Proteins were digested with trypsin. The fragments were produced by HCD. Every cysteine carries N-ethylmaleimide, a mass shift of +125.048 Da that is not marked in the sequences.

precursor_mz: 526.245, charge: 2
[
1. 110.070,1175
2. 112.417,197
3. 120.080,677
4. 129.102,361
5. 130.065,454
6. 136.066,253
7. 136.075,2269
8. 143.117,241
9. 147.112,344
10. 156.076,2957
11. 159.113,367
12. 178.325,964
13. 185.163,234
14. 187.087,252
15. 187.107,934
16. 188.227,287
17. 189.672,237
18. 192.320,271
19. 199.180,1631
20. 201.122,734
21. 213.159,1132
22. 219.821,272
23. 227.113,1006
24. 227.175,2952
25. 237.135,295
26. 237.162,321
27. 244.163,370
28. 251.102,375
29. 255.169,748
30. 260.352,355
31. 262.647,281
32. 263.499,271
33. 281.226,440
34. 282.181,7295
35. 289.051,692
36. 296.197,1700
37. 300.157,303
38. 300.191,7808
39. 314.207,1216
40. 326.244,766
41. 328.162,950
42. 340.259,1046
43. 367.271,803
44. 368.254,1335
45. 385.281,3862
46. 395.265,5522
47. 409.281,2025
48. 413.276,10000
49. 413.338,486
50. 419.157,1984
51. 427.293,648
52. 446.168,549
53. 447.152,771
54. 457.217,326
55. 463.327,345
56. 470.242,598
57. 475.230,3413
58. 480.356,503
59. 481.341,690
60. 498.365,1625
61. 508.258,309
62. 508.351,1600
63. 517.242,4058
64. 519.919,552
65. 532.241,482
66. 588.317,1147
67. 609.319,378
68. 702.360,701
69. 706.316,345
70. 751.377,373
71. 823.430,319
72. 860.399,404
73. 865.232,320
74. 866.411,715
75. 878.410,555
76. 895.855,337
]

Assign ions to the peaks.
mz,ion
110.070,Imm-H
120.080,Imm-F
136.075,Imm-Y
156.076,y1
227.113,y2
328.162,y3
446.168,b4-H2O
447.152,b4-NH3
457.217,y4-H2O
475.230,y4
517.242,parent-H2O++
588.317,y5
706.316,b6-H2O
751.377,y6
866.411,y7
878.410,b8-H2O

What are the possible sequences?
1. QGDYIFTAH 0.99

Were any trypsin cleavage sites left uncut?
Missed sites: 0.

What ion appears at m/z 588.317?
The signal at m/z 588.317 corresponds to y5, namely the last 5 residues (IFTAH), charge 1+.

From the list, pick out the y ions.
y1, y2, y3, y4, y5, y6 and y7.

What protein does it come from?
RHTO0S25e00628g1_1 (RHTO0S_25e00628g, A0A061BH46, Rhodotorula toruloides), residues 93 to 101; number of other genes with the same peptide: 2.